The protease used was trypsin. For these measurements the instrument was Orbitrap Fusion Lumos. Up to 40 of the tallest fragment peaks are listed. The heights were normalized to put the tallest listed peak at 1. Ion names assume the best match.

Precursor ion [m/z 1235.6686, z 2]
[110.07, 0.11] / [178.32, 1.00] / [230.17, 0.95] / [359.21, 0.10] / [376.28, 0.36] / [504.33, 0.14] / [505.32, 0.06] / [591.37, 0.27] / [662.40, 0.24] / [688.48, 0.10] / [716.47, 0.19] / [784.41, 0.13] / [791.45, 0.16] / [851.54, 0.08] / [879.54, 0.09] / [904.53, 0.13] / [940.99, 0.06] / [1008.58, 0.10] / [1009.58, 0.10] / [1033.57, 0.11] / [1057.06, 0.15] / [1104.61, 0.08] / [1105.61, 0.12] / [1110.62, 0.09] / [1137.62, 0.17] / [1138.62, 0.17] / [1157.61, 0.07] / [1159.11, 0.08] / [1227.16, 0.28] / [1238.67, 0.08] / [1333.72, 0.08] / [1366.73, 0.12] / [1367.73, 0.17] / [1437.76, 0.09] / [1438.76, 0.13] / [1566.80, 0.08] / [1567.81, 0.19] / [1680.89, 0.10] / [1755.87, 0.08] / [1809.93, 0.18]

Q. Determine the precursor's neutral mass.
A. 2469.323 Da = 2 × (m/z − 1.00728).

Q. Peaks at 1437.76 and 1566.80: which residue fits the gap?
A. A difference of 129.04 is observed; it matches glutamate (E), residue mass 129.04.

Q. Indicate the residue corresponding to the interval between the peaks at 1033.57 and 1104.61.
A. A gap of 71.04 fits alanine (A), residue mass 71.04.

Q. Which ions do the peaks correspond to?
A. cleaved tag 230.17 | y1 376.28 | prec-NH3^2 1227.16 | y3 591.37 | y4 662.40 | b2 716.47 | b5 13C 1138.62 | b5 1137.62 | b7 13C 1367.73 | y5 791.45 | y2 504.33 | b8 13C 1438.76 | y6 904.53 | b7 1366.73 | y7 1033.57 | b4 13C 1009.58 | b1 359.21 | a2 688.48 | b4 1008.58 | b3 879.54 | b8 1437.76 | b6 1238.67 | b9 1566.80 | y8 1104.61 | y10 1333.72 | a3 851.54

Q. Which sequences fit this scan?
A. [TMT6plex]-Q[Deamidated]K[TMT6plex]YEETQAELEASQK[TMT6plex] - 0.99

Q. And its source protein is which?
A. Myosin-4 (Myh4, Q5SX39), residues 1462 to 1476.

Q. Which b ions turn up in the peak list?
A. b1, b2, b3, b4, b5, b6, b7, b8 and b9.